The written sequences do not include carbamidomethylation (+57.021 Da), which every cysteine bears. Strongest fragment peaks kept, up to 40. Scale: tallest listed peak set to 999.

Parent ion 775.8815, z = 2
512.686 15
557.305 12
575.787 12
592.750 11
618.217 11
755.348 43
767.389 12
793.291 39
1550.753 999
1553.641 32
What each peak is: 575.787 y9²⁺; 557.305 b5; 767.389 b7-H2O; 1550.753 parent
Assignment: LTGERPMGWYQGR
Posterior probability: 0.60

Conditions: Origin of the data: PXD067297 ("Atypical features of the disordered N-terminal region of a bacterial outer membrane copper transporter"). The sample derives from Caulobacter vibrioides NA1000. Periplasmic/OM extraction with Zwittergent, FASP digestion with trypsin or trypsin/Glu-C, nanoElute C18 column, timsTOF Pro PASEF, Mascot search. Proteins were cut into peptides with trypsin. Source instrument: timsTOF Pro.